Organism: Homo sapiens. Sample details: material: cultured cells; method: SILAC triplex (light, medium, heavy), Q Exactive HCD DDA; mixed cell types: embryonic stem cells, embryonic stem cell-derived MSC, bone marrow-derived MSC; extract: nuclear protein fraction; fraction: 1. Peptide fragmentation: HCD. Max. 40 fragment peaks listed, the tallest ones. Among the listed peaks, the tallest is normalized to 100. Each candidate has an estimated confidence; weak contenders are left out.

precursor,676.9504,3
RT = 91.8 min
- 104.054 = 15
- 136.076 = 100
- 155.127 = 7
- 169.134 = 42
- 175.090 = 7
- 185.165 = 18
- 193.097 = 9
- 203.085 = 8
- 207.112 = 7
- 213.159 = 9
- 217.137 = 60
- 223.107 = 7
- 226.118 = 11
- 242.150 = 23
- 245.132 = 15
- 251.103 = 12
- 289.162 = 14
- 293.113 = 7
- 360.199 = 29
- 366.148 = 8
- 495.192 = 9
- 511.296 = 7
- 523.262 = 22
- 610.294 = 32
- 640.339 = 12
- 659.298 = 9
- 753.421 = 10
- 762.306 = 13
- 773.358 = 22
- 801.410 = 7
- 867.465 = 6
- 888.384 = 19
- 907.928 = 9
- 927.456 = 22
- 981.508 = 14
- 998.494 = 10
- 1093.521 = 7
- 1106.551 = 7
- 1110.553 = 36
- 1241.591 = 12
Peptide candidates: {"MAYEPQGGSGYDYSYAGGR": "confident"}
Modifications: none; Formula: C88H121N23O31S; Calculated mass: 2027.8320 Da; Precursor error: -1.3 ppm; Matched intensity: 46%; From protein: Heterogeneous nuclear ribonucleoprotein K (HNRNPK, P61978); Organism: Homo sapiens
Marked peaks:
289.162: y3
360.199: y4
523.262: y5
610.294: y6
773.358: y7
888.384: y8
203.085: b2
366.148: b3
495.192: b4
175.090: a2
223.107: internal YS-CO
226.118: internal PQ
251.103: internal YS
293.113: internal YE
104.054: imm. M
136.076: imm. Y